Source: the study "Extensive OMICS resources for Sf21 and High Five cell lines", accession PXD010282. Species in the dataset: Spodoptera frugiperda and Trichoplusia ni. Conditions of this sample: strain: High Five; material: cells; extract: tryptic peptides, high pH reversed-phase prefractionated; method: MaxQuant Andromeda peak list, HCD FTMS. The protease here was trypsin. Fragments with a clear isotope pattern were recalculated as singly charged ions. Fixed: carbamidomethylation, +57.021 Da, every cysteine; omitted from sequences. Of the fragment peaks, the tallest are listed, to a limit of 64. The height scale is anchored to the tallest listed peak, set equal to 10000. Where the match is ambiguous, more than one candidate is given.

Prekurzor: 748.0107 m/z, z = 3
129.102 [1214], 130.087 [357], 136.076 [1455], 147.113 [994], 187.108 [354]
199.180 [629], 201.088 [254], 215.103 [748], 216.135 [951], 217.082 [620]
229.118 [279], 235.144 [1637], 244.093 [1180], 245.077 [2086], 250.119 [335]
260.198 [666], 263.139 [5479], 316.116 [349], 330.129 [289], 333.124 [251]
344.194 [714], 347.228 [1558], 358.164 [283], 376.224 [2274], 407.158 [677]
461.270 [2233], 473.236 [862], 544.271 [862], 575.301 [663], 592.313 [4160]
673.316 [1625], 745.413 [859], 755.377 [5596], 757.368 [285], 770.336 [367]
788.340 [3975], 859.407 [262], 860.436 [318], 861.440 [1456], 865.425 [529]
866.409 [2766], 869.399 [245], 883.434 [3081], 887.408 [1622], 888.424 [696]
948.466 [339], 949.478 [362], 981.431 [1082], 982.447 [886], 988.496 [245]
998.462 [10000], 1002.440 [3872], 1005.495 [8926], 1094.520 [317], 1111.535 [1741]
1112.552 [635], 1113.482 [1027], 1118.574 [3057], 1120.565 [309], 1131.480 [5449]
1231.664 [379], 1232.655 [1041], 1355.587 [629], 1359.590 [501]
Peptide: SKQEAEDVDELDQYMNSLK - 0.99
PTMs: none; Elemental formula: C93H148N24O38S; Calculated monoisotopic mass: 2241.0107 Da; Precursor mass error: -0.2 ppm; From protein: Kanadaptin (LOC113502459, A0A7E5WHJ3); Location: 447-465
Fragment annotation:
129.102	y1-H2O
130.087	y1-NH3
136.076	Imm-Y
147.113	y1
187.108	DV-CO internal
201.088	EA internal
215.103	DV internal
216.135	b2
217.082	ED-CO internal
229.118	LD internal
244.093	DQ internal
245.077	ED internal
260.198	y2
316.116	AED internal
330.129	EAE internal
333.124	MNS internal
344.194	b3
347.228	y3
358.164	DEL internal
407.158	DQY internal
461.270	y4
473.236	b4
544.271	b5
592.313	y5
673.316	b6
755.377	y6
770.336	b7-H2O
788.340	b7
865.425	y7-H2O
866.409	y7-NH3
869.399	b8-H2O
883.434	y7
887.408	b8
981.431	y8-NH3
998.462	y8
1002.440	b9
1094.520	y9-NH3
1111.535	y9
1113.482	b10-H2O
1131.480	b10
1359.590	b12